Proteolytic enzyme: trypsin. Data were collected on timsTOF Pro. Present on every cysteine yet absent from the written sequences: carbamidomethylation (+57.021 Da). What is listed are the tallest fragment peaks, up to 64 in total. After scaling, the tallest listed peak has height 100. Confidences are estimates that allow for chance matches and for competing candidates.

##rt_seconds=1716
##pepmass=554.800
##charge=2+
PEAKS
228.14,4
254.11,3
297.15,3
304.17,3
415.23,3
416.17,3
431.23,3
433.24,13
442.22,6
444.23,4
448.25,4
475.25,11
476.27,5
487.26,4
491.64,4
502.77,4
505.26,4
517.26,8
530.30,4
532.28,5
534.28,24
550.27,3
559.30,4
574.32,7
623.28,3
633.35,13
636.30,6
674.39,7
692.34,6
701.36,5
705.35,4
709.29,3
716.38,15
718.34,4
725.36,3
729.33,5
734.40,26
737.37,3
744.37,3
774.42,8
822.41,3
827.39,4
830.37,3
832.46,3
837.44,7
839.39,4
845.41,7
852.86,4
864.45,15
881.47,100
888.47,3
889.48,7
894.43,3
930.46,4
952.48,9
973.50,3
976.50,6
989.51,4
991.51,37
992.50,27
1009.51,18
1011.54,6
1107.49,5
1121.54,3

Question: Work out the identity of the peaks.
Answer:
881.47: y8
991.51: y9-H2O
992.50: y9-NH3
734.40: y7
534.28: y5
716.38: y7-H2O
633.35: y6
433.24: y4
517.26: y5-NH3
505.26: y9(2+)
415.23: y4-H2O

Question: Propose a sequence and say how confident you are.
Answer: {"VQFTVTTGQK": 0.99}

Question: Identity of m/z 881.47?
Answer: The m/z 881.47 peak is y8, meaning the last 8 residues (FTVTTGQK), charge 1+.